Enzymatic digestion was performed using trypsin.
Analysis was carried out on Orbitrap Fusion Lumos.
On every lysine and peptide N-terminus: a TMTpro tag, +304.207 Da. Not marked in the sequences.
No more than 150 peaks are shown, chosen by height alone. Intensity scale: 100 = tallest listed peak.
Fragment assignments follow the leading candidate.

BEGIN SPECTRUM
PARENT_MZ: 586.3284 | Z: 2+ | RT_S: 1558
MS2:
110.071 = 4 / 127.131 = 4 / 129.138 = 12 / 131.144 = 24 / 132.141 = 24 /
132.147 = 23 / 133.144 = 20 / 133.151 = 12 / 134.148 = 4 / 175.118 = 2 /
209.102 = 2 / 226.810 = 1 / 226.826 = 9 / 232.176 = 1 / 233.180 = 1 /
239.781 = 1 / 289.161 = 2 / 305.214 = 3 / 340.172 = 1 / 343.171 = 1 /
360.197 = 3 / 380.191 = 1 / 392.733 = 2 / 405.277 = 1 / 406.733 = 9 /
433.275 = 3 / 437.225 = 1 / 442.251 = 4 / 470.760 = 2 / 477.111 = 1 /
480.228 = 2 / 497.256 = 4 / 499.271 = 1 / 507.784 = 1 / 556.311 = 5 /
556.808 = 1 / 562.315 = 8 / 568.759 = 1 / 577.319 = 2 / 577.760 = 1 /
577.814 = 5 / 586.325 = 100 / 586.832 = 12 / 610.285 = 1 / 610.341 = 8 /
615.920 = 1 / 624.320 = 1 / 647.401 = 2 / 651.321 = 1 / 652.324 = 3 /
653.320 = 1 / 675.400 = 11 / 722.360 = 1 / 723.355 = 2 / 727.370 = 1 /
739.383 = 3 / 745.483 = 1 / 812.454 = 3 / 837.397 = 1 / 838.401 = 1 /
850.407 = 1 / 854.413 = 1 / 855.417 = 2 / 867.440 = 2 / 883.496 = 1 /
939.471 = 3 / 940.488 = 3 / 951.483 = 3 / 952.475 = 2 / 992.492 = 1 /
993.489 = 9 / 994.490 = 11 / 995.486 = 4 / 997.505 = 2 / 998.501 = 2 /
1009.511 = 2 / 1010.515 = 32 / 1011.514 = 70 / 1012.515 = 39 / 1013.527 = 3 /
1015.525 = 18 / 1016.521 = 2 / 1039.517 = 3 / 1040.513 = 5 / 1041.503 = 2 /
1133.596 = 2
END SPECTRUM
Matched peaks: y1 +R at 175.118, y3 +GG at 289.161, y4 +A at 360.197, y5 +H at 497.256, y6 +L at 610.341, y7 +E at 739.383, b1 +Q at 433.275, b2 +E at 562.315, b3 +L at 675.400, b4 +H at 812.454, b4²⁺ at 406.733, b5 +A at 883.496, b5²⁺ at 442.251, b6²⁺ +G at 470.760, b7²⁺ +G at 499.271, y4-NH3 at 343.171, y5-NH3 at 480.228, y7-NH3 at 722.360, a1 at 405.277, a3 at 647.401, parent-H2O²⁺ at 577.319, parent-NH3²⁺ at 577.814, parent²⁺ at 586.325, ELH internal at 380.191, H immonium at 110.071, whole tag at 305.214, tag reporter at 127.131, tag reporter at 129.138, tag reporter at 131.144, tag reporter at 132.141, tag reporter at 132.147, tag reporter at 133.144, tag reporter at 133.151, tag reporter at 134.148, parent²⁺ iso1 at 586.832
Suggested sequence: QELHAGGR - confident
Modifications: only the fixed ones
Chemical formula: C43[13C]7H83N15[15N]2O15
Error: -0.7 ppm
Share of listed intensity explained: 54%
Bonds covered: 7 of 7
Residues whose order the peaks leave open: none